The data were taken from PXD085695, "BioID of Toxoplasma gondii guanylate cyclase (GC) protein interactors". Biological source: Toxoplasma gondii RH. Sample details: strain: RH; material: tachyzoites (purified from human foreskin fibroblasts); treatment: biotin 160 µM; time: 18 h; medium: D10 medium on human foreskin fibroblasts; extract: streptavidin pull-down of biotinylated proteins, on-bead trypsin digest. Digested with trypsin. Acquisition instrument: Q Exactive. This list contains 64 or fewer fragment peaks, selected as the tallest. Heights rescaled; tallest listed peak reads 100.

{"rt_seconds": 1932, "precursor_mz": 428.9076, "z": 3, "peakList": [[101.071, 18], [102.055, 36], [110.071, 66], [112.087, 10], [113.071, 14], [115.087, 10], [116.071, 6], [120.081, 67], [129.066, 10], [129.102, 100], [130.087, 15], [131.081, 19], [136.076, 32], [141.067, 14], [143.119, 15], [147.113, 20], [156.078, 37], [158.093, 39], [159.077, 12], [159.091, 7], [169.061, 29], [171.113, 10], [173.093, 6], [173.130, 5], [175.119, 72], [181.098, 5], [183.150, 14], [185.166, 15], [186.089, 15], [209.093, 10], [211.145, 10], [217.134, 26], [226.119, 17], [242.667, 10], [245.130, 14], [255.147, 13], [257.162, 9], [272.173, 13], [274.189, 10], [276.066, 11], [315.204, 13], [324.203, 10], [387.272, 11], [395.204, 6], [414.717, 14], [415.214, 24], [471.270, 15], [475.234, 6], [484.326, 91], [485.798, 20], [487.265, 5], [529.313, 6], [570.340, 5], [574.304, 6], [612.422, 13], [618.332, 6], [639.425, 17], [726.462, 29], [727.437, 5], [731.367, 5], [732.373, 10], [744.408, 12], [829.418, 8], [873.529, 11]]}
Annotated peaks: imm. E 102.055, imm. R-17 112.087, imm. F 120.081, a2 158.093, b2-17 169.061, y1 175.119, b2 186.089, y4^2+ 242.667, y2-17 257.162, y2 274.189, y8^3+ 324.203, y3 387.272, y4 484.326, y8^2+ 485.798, PFNK internal 487.265, y5 612.422, y6 726.462, y7 873.529
Proposed sequence: NAEPFNKPIVR [confident]
Modified residues: none; Monoisotopic mass: 1283.6986 Da; Matched intensity: 40%; Bond coverage: 9 of 10; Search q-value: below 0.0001; Measured neutral mass: 1283.701 Da